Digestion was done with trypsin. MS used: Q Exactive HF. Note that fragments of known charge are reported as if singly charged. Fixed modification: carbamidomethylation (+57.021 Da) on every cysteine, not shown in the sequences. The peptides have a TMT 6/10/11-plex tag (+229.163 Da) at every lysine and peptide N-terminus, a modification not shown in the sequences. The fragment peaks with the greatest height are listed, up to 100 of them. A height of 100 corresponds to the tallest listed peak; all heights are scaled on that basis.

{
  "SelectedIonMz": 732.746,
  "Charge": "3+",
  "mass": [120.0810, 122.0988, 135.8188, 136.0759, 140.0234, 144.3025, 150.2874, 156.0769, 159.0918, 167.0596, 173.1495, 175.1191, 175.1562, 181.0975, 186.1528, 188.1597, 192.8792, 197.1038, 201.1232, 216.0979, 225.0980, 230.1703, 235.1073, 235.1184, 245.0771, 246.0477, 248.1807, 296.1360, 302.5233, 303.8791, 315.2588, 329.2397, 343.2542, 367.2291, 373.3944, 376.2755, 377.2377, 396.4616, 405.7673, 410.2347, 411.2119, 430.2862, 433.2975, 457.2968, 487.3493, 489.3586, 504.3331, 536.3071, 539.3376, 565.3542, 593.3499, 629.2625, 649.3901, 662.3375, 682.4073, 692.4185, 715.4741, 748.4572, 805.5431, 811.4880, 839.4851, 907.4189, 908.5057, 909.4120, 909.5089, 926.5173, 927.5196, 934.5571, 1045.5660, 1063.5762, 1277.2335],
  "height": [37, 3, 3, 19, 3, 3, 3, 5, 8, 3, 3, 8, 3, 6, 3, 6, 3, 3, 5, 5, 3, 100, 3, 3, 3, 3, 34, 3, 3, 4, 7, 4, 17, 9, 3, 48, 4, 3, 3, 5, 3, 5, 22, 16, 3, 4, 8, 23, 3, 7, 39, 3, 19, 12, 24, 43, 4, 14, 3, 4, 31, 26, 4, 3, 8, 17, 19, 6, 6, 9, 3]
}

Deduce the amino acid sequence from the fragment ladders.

Precursor record: m/z 732.746 | charge 3+ | neutral mass 2195.216 Da.

For the y series, read from the C-terminus and start from water plus a proton (19.018):
y1 376.2755: +357.2577 = K(+229.16)
y2 536.3071: +160.0316 = C(+57.02)
y3 649.3901: +113.0830 = L/I
y4 748.4572: +99.0671 = V
y6 934.5571: +186.0999 = tentatively S + V, order unknown
End of the y ladder to MH+: 1261.67 = residues left unassigned

b ladder from the N-terminus, baseline proton = 1.007:
b1 343.2542: +342.2469 = L/I with the terminal +229.16
b2 430.2862: +87.0320 = S
b3 593.3499: +163.0637 = Y
b4 692.4185: +99.0686 = V
b5 839.4851: +147.0666 = F
b6 926.5173: +87.0322 = S
b7 1063.5762: +137.0589 = H

Given the precursor mass, the b ion at 1063.5762 and the y ion at 934.5571 break bonds that are 199.10 apart: tentatively A + Q, order unknown

Partial sequence: LSYVFSH{199.10}{186.0999}VLCK. L is written for L/I.

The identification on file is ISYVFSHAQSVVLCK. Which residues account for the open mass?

Gap 199.10 -> AQ (199.096)
Gap 186.0999 -> SV (186.100)
Total: 2195.218 Da calculated, 2195.216 Da from the precursor.

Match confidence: 99%
Peak annotations:
230.1703: tag ion
376.2755: y1
692.4185: b4
593.3499: b3
120.0810: immonium F
839.4851: b5
536.3071: y2
649.3901: y3
927.5196: b6 13C
136.0759: immonium Y
343.2542: b1
926.5173: b6
748.4572: y4
1063.5762: b7
315.2588: a1
565.3542: a3
1045.5660: b7-H2O
934.5571: y6
430.2862: b2
216.0979: int QS
908.5057: b6-H2O
811.4880: a5
225.0980: int SH
296.1360: int SHA
197.1038: int SH-CO
235.1073: int FS